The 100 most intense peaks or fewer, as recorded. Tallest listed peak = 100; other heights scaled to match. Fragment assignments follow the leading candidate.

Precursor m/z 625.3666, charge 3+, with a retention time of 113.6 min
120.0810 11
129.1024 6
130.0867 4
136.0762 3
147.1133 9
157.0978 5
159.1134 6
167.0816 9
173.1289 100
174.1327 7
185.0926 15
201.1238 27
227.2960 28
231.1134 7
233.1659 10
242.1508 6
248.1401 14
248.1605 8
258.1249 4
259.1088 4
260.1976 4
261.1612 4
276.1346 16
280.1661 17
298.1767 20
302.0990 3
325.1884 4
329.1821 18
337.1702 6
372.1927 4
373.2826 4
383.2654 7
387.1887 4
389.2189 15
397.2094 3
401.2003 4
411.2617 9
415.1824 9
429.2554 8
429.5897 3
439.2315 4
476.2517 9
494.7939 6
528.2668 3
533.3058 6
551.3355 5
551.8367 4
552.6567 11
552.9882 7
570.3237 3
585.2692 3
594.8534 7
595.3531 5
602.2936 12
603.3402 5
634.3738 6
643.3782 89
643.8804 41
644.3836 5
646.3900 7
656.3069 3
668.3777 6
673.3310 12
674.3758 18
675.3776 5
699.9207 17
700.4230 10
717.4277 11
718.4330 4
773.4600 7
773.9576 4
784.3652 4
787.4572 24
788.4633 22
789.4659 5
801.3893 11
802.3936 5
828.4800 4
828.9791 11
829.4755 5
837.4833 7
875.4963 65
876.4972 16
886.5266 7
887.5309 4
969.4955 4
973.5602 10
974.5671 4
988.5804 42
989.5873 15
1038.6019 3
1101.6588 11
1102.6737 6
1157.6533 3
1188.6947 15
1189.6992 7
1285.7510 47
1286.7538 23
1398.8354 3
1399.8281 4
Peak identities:
y(1) +K 147.1133
y(2) +T 248.1605
y(4) +RE 533.3058
y(5) +L 646.3900
y(6) +A 717.4277
y(8) +SA 875.4963
y(9) +I 988.5804
y(9)++ 494.7939
y(10) +I 1101.6588
y(10)++ 551.3355
y(11) +S 1188.6947
y(11)++ 594.8534
y(12) +P 1285.7510
y(12)++ 643.3782
y(13) +L 1398.8354
y(13)++ 699.9207
y(14)++ +F 773.4600
y(15)++ +Q 837.4833
b(2) +SL 201.1238
b(3) +Q 329.1821
b(4) +F 476.2517
b(11) 1157.6533
y(1)-H2O 129.1024
y(1)-NH3 130.0867
y(12)-H2O++ 634.3738
y(15)-H2O++ 828.4800
y(15)-NH3++ 828.9791
b(6)-H2O 668.3777
a(2) 173.1289
internal-PS-CO 157.0978
internal-PS-H2O 167.0816
internal-PS 185.0926
internal-FL-CO 233.1659
internal-LQ 242.1508
internal-QF-CO 248.1401
internal-FL 261.1612
internal-QF 276.1346
internal-LPS-H2O 280.1661
internal-LPS 298.1767
internal-LQF 389.2189
internal-LPSI 411.2617
F immonium 120.0810
a(2) isotope 174.1327
y(10)++ isotope 551.8367
y(11)++ isotope 595.3531
y(12)++ isotope 643.8804
y(12)++ 2nd isotope 644.3836
y(13)++ isotope 700.4230
y(6) isotope 718.4330
y(14)++ isotope 773.9576
y(15)-NH3++ isotope 829.4755
y(8) isotope 876.4972
y(9) isotope 989.5873
y(11) isotope 1189.6992
y(12) isotope 1286.7538
y(13) isotope 1399.8281
Best hit: SLQFLPSIISAALRETK
Estimated confidence: high
Runners-up: n/a
Molecular formula: C85H144N22O25 | Mass error: +5.7 ppm | Explained intensity: 73% | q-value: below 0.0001 | Measured neutral mass: 1873.078 Da | Order taken from the database: S1-L2, S10-A11, R14-E15

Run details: Species sampled: Arabidopsis thaliana. Sample conditions: strain: Col-0; material: seedlings, 7-day-old; extract: streptavidin pull-down of biotinylated proteins, on-bead trypsin digest. The protein sample was treated with trypsin for digestion. Instrument: Orbitrap Exploris 480 (fragmentation by HCD).